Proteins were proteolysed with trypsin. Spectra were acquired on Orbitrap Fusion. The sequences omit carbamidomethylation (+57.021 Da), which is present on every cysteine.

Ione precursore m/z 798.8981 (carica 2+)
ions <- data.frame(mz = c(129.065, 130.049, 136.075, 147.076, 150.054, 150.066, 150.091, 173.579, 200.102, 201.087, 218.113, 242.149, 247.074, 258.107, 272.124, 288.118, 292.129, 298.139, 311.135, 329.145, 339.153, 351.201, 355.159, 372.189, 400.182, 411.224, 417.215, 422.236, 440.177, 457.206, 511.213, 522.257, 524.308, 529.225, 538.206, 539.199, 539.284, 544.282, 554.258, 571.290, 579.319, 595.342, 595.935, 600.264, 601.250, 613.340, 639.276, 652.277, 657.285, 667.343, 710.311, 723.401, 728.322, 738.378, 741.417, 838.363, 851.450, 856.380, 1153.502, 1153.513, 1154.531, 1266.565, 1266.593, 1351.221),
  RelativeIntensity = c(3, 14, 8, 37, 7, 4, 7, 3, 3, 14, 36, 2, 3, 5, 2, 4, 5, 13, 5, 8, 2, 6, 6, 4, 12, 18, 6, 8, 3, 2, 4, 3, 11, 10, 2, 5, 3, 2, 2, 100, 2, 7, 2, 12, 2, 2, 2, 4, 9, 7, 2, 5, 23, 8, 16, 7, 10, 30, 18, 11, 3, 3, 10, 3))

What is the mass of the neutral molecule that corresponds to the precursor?
The value is 1595.782 Da, the product of (m/z − 1.00728) and 2.

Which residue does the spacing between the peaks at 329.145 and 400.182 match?
A difference of 71.037 is observed; it matches alanine (A), residue mass 71.037.

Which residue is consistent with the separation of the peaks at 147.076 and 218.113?
It works out to 71.037, which fits alanine (A) (residue mass 71.037).

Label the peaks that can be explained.
mz,ion
129.065,b2
130.049,y1-NH3
147.076,y1
200.102,y2-H2O
201.087,y2-NH3
218.113,y2
258.107,b3
272.124,AEA internal
298.139,PAE internal
311.135,b4-H2O
329.145,b4
372.189,a5
400.182,b5
411.224,PAEI internal
511.213,b6-H2O
524.308,PAEII internal
529.225,b6
595.342,PAEIIA internal
600.264,b7
639.276,b8-H2O
657.285,b8
710.311,b9-H2O
723.401,y7-H2O
728.322,b9
741.417,y7
838.363,b10-H2O
856.380,b10
1153.513,b13
1266.593,b14

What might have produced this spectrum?
  GAEAAEAGAQPAEIIAQ (near certain)

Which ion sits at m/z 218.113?
The peak at m/z 218.113 comes from y2, that is, the last 2 residues (AQ), charge 1+.